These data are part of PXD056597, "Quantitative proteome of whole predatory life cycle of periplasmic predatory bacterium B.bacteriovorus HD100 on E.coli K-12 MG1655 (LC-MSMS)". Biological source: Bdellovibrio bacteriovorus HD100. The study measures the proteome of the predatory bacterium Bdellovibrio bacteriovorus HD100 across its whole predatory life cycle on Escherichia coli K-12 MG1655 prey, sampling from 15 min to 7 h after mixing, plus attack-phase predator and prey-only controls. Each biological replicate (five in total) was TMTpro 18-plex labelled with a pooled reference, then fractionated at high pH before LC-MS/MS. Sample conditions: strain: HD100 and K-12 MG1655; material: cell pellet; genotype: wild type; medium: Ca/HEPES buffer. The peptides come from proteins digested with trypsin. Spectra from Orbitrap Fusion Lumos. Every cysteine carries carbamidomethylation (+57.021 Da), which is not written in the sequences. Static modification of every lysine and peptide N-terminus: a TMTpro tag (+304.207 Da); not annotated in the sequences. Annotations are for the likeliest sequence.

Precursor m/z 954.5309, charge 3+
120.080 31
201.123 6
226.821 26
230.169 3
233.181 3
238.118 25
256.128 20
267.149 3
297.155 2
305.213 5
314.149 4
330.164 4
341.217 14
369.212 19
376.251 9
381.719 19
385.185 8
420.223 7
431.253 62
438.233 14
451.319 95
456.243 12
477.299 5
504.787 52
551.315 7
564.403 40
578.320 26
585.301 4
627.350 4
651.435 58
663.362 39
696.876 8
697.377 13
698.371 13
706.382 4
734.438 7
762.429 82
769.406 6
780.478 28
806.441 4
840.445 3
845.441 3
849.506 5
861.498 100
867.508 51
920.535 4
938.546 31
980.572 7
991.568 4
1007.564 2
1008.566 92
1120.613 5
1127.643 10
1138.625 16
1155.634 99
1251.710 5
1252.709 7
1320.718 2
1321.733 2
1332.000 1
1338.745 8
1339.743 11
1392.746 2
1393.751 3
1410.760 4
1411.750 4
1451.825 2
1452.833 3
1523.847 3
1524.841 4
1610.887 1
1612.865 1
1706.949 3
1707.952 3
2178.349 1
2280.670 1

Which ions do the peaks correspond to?
y1 +K (451.319), y2 +L (564.403), y3 +S (651.435), y4 +E (780.478), y5 +S (867.508), y6 +A (938.546), y8 +EA (1138.625), y9 +L (1251.710), y10 +S (1338.745), y11 +I (1451.825), y14 +PSA (1706.949), b1 +A (376.251), b2 +T (477.299), b4 +GE (663.362), b5 +V (762.429), b6 +V (861.498), b7 +F (1008.566), b8 +F (1155.634), b11 +PSA (1410.760), b12 +I (1523.847), y5-18 (849.506), y6-18 (920.535), y7-18 (991.568), y8-18 (1120.613), b11-18 (1392.746), a5 (734.438), a7 (980.572), a8 (1127.643), IS internal (201.123), PSA-18 internal (238.118), PSA internal (256.128), SLE internal (330.164), PSAI internal (369.212), PSAIS internal (456.243), imm F (120.080), cleaved tag (305.213), y9 isotope (1252.709), y10 isotope (1339.743), y11 isotope (1452.833), b12 isotope (1524.841), y14 isotope (1707.952)

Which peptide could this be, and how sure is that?
ATGEVVFFPSAISLEAASESLK, probability 0.99

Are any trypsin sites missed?
None.

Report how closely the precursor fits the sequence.
The deviation from the calculated m/z of 954.5313 is -0.4 ppm.